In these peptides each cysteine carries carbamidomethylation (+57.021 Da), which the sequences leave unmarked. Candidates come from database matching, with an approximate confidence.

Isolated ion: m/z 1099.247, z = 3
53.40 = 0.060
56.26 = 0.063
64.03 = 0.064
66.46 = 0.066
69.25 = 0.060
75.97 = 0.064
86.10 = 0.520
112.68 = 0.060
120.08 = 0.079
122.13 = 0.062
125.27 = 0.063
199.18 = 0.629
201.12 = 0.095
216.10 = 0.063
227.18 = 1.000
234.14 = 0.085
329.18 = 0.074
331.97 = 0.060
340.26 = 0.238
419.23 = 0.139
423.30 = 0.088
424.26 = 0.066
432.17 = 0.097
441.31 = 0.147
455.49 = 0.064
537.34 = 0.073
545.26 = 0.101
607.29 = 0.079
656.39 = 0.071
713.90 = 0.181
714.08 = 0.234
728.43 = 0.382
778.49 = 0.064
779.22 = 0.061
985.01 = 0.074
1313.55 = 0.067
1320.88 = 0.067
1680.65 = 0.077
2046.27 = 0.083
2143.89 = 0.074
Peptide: LILTNTDPTFPTHGDVFPGSGSLSIPIVNASK, 90%
Mods: none
Formula: C149H235N37O47
Calculated mass: 3294.7136 Da
Bonds covered: 8 of 31
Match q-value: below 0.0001
From protein: 4-nitrophenylphosphatase (CNAG_03957, J9VGF3)
Location: 182-213
Observed mass: 3294.719 Da
Annotated peaks: imm(L/I) (86.10), imm(F) (120.08), a2 (199.18), internal-SL (201.12), internal-TN (216.10), b2 (227.18), y2 (234.14), internal-LTN (329.18), b3 (340.26), y4 (419.23), b4-H2O (423.30), internal-PIVN (424.26), internal-TNTD (432.17), b4 (441.31), b5-H2O (537.34), internal-PTHGDV (607.29), b6 (656.39), y15²⁺ (713.90), y7 (728.43)

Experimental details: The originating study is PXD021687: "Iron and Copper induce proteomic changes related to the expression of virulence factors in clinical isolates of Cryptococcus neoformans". Taxonomy: Cryptococcus neoformans VNI. Protein digestion was performed with trypsin. What were the spectra measured on? Q Exactive HF.